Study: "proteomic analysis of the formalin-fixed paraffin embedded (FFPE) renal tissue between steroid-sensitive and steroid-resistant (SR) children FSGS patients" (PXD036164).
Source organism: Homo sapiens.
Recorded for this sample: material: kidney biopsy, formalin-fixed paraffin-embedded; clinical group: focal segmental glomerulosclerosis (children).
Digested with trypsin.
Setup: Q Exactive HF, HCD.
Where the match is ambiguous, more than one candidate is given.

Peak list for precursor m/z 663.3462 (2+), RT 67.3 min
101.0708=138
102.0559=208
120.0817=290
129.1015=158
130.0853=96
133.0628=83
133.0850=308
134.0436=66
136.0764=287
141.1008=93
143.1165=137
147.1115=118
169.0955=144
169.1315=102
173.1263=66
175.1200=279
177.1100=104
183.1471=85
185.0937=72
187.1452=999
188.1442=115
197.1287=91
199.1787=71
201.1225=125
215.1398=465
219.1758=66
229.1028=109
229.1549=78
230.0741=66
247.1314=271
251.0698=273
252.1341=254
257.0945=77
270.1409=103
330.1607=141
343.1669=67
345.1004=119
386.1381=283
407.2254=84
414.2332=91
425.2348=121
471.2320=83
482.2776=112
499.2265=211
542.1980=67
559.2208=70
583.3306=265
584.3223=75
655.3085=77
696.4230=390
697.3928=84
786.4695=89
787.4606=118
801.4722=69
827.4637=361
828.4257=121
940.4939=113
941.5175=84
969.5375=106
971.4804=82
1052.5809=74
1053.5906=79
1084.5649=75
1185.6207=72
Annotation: y1 +R = 175.1200, y4 +HVA = 482.2776, y5 +T = 583.3306, y6 +L = 696.4230, y7 +M = 827.4637, y7++ = 414.2332, b2 +C[Pyro-carbamidomethyl]L = 257.0945, b3 +E = 386.1381, b4 +L = 499.2265, a2 = 229.1028, a4 = 471.2320, immonium E = 102.0559
Best candidate: C[Pyro-carbamidomethyl]LELMLTHVAR (likely)